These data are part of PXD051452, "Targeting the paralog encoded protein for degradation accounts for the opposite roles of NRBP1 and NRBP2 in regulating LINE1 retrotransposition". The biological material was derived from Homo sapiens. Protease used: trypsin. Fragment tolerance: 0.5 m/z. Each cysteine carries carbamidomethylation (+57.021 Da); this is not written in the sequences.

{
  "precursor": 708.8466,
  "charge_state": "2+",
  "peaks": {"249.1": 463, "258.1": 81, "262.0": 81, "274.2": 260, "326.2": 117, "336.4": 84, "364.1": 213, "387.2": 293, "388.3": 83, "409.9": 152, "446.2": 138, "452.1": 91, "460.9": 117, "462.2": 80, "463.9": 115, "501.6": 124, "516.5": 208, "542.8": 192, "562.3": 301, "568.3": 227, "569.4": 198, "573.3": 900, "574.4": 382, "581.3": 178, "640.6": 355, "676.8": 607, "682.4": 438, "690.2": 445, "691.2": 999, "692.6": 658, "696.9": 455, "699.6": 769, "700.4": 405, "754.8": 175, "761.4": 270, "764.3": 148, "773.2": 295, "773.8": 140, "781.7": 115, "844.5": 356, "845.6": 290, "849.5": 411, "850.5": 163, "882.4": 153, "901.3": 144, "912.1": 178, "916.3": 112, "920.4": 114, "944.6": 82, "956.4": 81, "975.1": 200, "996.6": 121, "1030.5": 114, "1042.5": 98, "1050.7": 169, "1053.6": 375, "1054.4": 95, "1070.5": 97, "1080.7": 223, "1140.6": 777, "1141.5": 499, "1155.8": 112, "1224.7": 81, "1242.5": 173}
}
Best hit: M(+31.99)ISGM(+15.99)YLGEIVR - 90%
Mods: dioxidation on M1 and oxidation on M5 | Formula: C60H101N15O20S2 | Calculated mass: 1415.6789 Da | Backbone bonds with an ion: 9 of 11 | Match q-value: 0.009 | Neutral mass: 1415.679 Da
Peaks accounted for: 274.2 -> y2+; 387.2 -> y3+; 516.5 -> y4+; 573.3 -> y5+; 849.5 -> y7+; 996.6 -> y8+; 1053.6 -> y9+; 1140.6 -> y10+; 364.1 -> b3+; 568.3 -> b5+; 844.5 -> b7+; 901.3 -> b8+; 1030.5 -> b9+; 1242.5 -> b11+; 1224.7 -> b11-H2O+; 249.1 -> a2+; 336.4 -> a3+; 699.6 -> prec-H2O++; 388.3 -> y3+ isotope; 574.4 -> y5+ isotope; 850.5 -> y7+ isotope; 1141.5 -> y10+ isotope